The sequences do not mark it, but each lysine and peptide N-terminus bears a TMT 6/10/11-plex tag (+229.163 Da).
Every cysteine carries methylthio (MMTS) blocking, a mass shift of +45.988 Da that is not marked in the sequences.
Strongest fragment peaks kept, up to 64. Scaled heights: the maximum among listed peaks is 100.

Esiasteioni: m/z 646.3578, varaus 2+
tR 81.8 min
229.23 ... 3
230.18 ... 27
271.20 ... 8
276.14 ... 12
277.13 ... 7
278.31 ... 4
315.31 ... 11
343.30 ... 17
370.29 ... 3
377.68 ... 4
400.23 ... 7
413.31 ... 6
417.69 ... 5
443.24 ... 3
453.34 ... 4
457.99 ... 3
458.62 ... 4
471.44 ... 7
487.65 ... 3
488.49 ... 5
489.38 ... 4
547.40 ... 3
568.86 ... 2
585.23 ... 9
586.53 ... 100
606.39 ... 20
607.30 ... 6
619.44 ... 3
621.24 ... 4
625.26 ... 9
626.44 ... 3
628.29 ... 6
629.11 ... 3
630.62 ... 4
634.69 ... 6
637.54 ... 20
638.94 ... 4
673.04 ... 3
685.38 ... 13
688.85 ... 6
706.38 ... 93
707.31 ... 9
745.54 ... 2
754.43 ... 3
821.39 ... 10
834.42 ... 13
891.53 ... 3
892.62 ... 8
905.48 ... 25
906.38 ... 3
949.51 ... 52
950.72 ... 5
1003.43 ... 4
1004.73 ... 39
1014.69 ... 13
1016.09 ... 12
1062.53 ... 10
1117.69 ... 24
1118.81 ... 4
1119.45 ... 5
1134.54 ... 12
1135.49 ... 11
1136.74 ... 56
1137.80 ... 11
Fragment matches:
mz,ion
586.53,b_4
706.38,y_6
949.51,y_9
1004.73,b_8
905.48,b_7
1117.69,b_9
637.54,parent-H2O++
343.30,b_1
685.38,b_5
834.42,b_6
315.31,a_1
821.39,y_7
707.31,y_6 iso1
892.62,y_8
271.20,y_2-NH3
400.23,b_2
471.44,b_3
453.34,b_3-H2O
1118.81,b_9 iso1
370.29,y_3-NH3
906.38,b_7 iso1
Best hit: LGADVCAVLR, 0.99
Molecular formula: C52[13C]4H99N14[15N]O15S2; Calculated monoisotopic mass: 1290.6991 Da; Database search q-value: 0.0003; Residues whose order the peaks leave open: none

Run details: The analysed material came from Homo sapiens. Conditions of this sample: material: decellularised tumour scaffold; clinical group: myxoid liposarcoma. The proteins underwent trypsin digestion. MS/MS on Orbitrap Fusion, fragmentation by CID. Fragment tolerance: 0.5 m/z.